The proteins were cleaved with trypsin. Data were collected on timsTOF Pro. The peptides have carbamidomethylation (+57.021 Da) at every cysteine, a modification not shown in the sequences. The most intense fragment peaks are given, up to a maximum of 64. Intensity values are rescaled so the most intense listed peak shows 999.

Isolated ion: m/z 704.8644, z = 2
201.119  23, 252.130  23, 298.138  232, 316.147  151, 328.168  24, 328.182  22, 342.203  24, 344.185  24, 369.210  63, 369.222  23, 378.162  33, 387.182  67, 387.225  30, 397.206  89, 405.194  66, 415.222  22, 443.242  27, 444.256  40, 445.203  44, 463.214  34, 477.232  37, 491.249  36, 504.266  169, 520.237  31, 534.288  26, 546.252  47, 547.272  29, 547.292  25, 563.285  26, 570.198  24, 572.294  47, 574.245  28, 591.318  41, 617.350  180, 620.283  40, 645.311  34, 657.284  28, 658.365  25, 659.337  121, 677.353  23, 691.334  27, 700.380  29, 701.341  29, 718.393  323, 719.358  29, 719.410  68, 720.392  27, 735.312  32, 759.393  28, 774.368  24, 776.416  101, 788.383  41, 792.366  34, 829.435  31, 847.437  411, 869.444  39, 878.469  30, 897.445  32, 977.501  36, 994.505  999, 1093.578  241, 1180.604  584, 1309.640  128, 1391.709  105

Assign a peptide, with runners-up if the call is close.
VESVFETIVEEK
Conf.: 0.99

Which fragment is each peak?
405.194 -> y3 +EEK; 504.266 -> y4 +V; 617.350 -> y5 +I; 718.393 -> y6 +T; 847.437 -> y7 +E; 994.505 -> y8 +F; 1093.578 -> y9 +V; 547.292 -> y9^2; 1180.604 -> y10 +S; 1309.640 -> y11 +E; 316.147 -> b3 +VES; 415.222 -> b4 +V; 691.334 -> b6 +FE; 792.366 -> b7 +T; 387.182 -> y3-18; 700.380 -> y6-18; 829.435 -> y7-18; 977.501 -> y8-17; 298.138 -> b3-18; 397.206 -> b4-18; 774.368 -> b7-18; 387.225 -> a4; 342.203 -> internal IVE; 378.162 -> internal FET; 463.214 -> internal ESVF; 477.232 -> internal VFET; 491.249 -> internal FETI